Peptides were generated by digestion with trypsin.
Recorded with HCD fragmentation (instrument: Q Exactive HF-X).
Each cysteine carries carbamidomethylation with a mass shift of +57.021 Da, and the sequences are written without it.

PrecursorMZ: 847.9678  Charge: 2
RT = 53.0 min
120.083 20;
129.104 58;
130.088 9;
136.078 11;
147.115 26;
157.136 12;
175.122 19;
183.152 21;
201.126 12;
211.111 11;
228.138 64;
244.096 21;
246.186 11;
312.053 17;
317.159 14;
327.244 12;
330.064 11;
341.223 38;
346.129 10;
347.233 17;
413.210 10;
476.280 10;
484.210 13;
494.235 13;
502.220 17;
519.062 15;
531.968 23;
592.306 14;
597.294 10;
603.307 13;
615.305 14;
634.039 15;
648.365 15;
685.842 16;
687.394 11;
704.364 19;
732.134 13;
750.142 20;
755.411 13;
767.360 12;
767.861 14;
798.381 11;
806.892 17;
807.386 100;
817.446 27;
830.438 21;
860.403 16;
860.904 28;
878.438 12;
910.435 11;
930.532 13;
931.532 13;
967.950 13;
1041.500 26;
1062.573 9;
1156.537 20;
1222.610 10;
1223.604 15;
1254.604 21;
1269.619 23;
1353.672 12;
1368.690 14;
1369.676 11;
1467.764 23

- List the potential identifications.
  KVVVLDYGVLDTMDK (prob. 99%)

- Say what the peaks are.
  y1-H2O (129.10); y1-NH3 (130.09); immonium Y (136.08); y1 (147.12); b3 (327.24); y4 (494.24); y8 (878.44); y9 (1041.50); y10 (1156.54); y11 (1269.62); y12 (1368.69); y13 (1467.76)

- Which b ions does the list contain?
  b3.

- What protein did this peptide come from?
  ABC transporter (CNY62_05450, A0A1D2KLY8, Brochothrix thermosphacta), residues 52 to 66; the same sequence is also encoded elsewhere (other genes: 1).